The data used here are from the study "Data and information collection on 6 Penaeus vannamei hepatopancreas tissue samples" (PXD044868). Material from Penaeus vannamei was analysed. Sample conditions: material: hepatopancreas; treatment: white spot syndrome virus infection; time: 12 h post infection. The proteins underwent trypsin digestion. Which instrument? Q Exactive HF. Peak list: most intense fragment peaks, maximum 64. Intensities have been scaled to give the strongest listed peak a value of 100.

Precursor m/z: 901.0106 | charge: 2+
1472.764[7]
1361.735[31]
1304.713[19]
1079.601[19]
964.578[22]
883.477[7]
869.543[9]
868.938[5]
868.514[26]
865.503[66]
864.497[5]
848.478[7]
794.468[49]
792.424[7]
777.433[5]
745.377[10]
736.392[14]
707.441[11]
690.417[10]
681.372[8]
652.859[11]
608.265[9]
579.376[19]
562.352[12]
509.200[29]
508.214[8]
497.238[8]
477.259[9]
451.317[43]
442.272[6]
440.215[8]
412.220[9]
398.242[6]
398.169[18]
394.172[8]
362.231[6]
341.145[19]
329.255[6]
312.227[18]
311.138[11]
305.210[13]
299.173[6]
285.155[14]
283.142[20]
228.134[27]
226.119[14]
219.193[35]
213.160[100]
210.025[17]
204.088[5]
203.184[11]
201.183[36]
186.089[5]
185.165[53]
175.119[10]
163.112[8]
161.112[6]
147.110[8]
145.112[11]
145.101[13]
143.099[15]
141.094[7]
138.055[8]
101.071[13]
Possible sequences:
1. IVVQGPQDVASQQK(+304.21) (very strong, 99%)
Chemical formula: C71[13C]7H133N22[15N]O25
Monoisotopic mass: 1800.0048 Da
Precursor mass error: +1.0 ppm
Intensity explained: 61%
Backbone bonds with an ion: 11 of 13
Protein's organism: Penaeus vannamei
Observed mass: 1800.007 Da
Residues the ladder does not order: I1-V2, P6-Q7
Peak annotations: 101.07 (Q immonium), 185.17 (a2), 186.09 (int QG), 213.16 (b2), 226.12 (int PQ), 228.13 (int VQ), 283.14 (int QGP), 285.16 (int VQG), 312.23 (b3), 341.15 (int PQD), 398.17 (int GPQD), 440.22 (int PQDV), 451.32 (y1), 562.35 (y2-NH3), 579.38 (y2), 652.86 (y9++), 681.37 (y10++), 707.44 (y3), 736.39 (y11-H2O++), 794.47 (y4), 848.48 (y5-NH3), 865.50 (y5), 964.58 (y6), 1079.60 (y7), 1304.71 (y9), 1361.74 (y10), 1472.76 (y11-NH3)